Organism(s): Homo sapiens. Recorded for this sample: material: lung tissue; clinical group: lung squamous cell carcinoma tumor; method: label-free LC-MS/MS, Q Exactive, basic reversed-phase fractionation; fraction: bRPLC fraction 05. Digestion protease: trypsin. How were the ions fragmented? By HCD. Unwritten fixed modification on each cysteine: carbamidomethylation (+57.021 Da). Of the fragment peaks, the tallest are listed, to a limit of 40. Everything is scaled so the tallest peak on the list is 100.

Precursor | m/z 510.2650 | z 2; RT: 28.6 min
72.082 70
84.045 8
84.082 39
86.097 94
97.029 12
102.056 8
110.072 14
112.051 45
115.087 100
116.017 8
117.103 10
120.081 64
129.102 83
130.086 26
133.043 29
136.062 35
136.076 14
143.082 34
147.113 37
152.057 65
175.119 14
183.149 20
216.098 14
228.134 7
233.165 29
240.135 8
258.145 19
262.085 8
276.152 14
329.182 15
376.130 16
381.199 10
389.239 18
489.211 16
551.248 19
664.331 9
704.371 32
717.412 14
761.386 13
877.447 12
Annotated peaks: 115.09 (a1), 86.10 (imm L/I), 129.10 (y1-18), 72.08 (imm V), 84.08 (imm K-17), 147.11 (y1), 143.08 (b1), 133.04 (imm C(cam)), 130.09 (y1-17), 258.15 (y2-18), 389.24 (y3), 489.21 (int(CTNI)), 376.13 (int(CTN)), 329.18 (int(TNI)), 717.41 (y6), 276.15 (y2), 877.45 (y7), 84.05 (imm E-18), 102.06 (imm E)
Possible peptides:
1. [Carbamyl]-VCTNIIEK: 99%
PTMs: carbamylation on the N-terminus
Molecular formula: C42H74N12O15S
Monoisotopic mass: 1018.5117 Da
From protein: Myoferlin (MYOF, Q9NZM1)
Location: 408-415
Neutral mass: 1018.515 Da
Order taken from the database: T3-I5